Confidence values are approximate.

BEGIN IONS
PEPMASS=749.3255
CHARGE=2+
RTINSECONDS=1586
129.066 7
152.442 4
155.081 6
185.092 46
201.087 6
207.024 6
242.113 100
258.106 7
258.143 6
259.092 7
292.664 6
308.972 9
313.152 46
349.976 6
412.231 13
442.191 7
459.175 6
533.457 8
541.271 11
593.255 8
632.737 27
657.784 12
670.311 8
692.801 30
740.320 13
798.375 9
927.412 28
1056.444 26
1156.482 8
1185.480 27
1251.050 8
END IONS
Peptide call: (ac)-AAGAEEEQEEHQK (99%)
Precursor error: -1.0 ppm
Bond coverage: 10 of 12
From protein: Lymphocyte-specific protein 1 (LSP1, P33241)
Protein positions: 157-169
Order taken from the database: H11-K13
Fragment ions:
- y3 +HQK, 412.231
- y4 +E, 541.271
- y5 +E, 670.311
- y6 +Q, 798.375
- y7 +E, 927.412
- y8 +E, 1056.444
- y9 +E, 1185.480
- y9(2+), 593.255
- y12(2+) +AGA, 692.801
- b2 +(ac)-AA, 185.092
- b3 +G, 242.113
- b4 +A, 313.152
- b5 +E, 442.191
- y2-NH3, 258.143
- precursor-H2O(2+), 740.320
- int AG, 129.066
- int AE, 201.087
- int EQ, 258.106
- int EE, 259.092

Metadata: The specimen is from Homo sapiens. How were the ions fragmented? By HCD.